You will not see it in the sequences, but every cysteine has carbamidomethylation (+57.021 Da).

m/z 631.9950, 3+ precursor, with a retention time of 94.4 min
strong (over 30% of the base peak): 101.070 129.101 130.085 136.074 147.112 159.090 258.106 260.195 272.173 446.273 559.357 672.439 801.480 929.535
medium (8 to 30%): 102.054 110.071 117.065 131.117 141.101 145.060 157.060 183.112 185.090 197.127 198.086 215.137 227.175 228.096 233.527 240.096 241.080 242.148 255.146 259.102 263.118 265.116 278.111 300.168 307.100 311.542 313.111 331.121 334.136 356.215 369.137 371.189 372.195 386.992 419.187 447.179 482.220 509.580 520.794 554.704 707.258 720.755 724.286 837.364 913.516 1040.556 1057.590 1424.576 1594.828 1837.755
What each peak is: 136.074: imm. Y; 159.090: imm. W; 559.357: y4; 446.273: y3; 147.112: y1; 101.070: imm. Q; 260.195: y2; 272.173: int(IW-CO); 672.439: y5; 801.480: y6; 929.535: y7; 258.106: int(QE); 129.101: y1-H2O; 130.085: y1-NH3; 278.111: int(YN); 300.168: int(IW); 240.096: int(QE-H2O); 724.286: b7; 145.060: b2; 707.258: b7-NH3; 259.102: b3; 356.215: int(EII); 242.148: int(LQ); 1057.590: y8; 837.364: b8; 102.054: imm. E; 265.116: int(TY); 371.189: int(QEI); 447.179: b5; 419.187: a5; 227.175: int(II); 117.065: a2
Peptide: SGNSTYNLQQEIIWIK
Confidence: 0.99
PTMs: none | Elemental formula: C85H132N22O27 | Monoisotopic mass: 1892.9632 Da | Error: -0.0 ppm | Matched intensity: 72% | Bonds covered: 12 of 15 | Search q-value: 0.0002 | Neutral mass: 1892.963 Da | Residues whose order the peaks leave open: S1-G2, S4-T5, Y6-N7

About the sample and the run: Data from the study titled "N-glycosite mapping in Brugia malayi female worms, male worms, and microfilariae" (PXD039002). Organism(s): Brugia malayi. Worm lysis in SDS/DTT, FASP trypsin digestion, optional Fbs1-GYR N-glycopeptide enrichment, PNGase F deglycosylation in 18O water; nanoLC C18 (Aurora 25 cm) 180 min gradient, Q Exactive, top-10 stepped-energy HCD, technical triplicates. The sample: material: whole worms; time: adult female; treatment: PNGase F deglycosylation in 18O water; extract: total tryptic peptides (no enrichment). Enzymatic digestion was performed using trypsin. These are HCD spectra acquired on Q Exactive.